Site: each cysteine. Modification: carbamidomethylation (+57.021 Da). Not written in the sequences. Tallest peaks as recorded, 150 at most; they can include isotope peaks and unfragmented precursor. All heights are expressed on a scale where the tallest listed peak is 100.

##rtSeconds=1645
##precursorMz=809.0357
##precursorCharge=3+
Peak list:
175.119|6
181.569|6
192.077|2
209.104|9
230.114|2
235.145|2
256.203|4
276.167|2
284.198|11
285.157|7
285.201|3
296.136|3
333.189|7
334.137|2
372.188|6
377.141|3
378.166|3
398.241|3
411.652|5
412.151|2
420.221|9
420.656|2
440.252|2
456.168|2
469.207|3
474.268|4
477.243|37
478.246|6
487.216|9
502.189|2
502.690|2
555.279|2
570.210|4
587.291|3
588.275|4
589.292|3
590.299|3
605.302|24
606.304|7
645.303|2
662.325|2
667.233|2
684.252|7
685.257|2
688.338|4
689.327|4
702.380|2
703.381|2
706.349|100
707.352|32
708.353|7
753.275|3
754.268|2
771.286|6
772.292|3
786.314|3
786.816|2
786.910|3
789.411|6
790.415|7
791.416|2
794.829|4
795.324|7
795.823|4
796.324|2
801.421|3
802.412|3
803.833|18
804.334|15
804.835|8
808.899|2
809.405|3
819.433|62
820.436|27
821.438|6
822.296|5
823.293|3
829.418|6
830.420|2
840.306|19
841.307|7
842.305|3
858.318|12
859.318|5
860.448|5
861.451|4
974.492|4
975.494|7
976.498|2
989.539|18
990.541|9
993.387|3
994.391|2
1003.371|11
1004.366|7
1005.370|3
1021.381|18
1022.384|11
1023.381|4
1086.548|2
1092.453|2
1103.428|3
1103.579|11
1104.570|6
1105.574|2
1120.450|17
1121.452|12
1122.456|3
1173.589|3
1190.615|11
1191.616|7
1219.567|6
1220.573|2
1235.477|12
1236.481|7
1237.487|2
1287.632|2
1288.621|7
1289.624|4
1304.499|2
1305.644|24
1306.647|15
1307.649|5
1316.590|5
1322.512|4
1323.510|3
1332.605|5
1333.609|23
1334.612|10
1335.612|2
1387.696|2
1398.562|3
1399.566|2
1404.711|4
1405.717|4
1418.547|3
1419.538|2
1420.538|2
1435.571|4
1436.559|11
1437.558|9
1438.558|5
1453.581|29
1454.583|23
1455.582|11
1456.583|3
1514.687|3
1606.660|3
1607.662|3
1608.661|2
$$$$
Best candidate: AHSCNNSSYVDSNK(ac)ITQGSGTR, probability 99%
Precursor error: +5.3 ppm
Cleavages seen: 20 of 21
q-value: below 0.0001
Protein: Non-classical export protein 2 (NCE102, Q12207)
Species: Saccharomyces cerevisiae
Neutral mass: 2424.085 Da
Order taken from the database: A1-H2
Peak annotations: 175.119 y1; 209.104 b2; 230.114 internal-TQ; 256.203 internal-K(ac)I-CO; 276.167 y2; 284.198 internal-K(ac)I; 285.157 internal-NK(ac); 285.201 internal-K(ac)I 13C; 296.136 b3; 333.189 y3; 372.188 internal-SNK(ac); 377.141 b7-H2O 2+; 378.166 internal-YVD; 398.241 internal-NK(ac)I; 420.221 y4; 420.656 b8-H2O 2+; 456.168 b4; 477.243 y5; 478.246 y5 13C; 487.216 internal-DSNK(ac); 502.189 b9-H2O 2+; 502.690 b9-H2O 2+ 13C; 570.210 b5; 587.291 y6-H2O; 588.275 y6-NH3; 605.302 y6; 606.304 y6 13C; 667.233 b6-NH3; 684.252 b6; 685.257 b6 13C; 688.338 y7-H2O; 689.327 y7-NH3; 706.349 y7; 707.352 y7 13C; 708.353 y7 13C2; 753.275 b7-H2O; 771.286 b7; 772.292 b7 13C; 794.829 b14-H2O 2+; 795.324 b14-NH3 2+; 795.823 b14-NH3 2+ 13C; 796.324 b14-NH3 2+ 13C2; 801.421 y8-H2O; 802.412 y8-NH3; 803.833 b14 2+; 804.334 b14 2+ 13C; 804.835 b14 2+ 13C2; 819.433 y8; 820.436 y8 13C; 821.438 y8 13C2; 840.306 b8-H2O; 841.307 b8-H2O 13C; 842.305 b8-H2O 13C2; 858.318 b8; 859.318 b8 13C; 989.539 y9; 990.541 y9 13C; 993.387 a9; 994.391 a9 13C; 1003.371 b9-H2O; 1004.366 b9-H2O 13C; 1005.370 b9-H2O 13C2; 1021.381 b9; 1022.384 b9 13C; 1023.381 b9 13C2; 1086.548 y10-NH3; 1092.453 a10; 1103.428 b10-NH3; 1103.579 y10; 1120.450 b10; 1121.452 b10 13C; 1122.456 b10 13C2; 1173.589 y11-NH3; 1190.615 y11; 1191.616 y11 13C; 1235.477 b11; 1236.481 b11 13C; 1237.487 b11 13C2; 1287.632 y12-H2O; 1288.621 y12-NH3; 1289.624 y12-NH3 13C; 1304.499 b12-H2O; 1305.644 y12; 1306.647 y12 13C; 1307.649 y12 13C2; 1322.512 b12; 1323.510 b12 13C; 1387.696 y13-NH3; 1404.711 y13; 1405.717 y13 13C; 1418.547 b13-H2O; 1419.538 b13-H2O 13C; 1420.538 b13-H2O 13C2; 1436.559 b13; 1437.558 b13 13C; 1438.558 b13 13C2; 1606.660 b14; 1607.662 b14 13C; 1608.661 b14 13C2

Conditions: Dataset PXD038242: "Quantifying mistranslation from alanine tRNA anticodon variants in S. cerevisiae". The sample analysed here came from Saccharomyces cerevisiae. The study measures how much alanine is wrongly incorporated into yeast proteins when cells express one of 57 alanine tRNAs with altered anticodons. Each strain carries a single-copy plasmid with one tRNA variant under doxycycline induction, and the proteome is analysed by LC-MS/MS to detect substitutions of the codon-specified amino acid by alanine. Recorded for this sample: material: cells; medium: medium lacking leucine and uracil. The enzyme used for digestion was trypsin. Run on Orbitrap Eclipse, fragmented with HCD.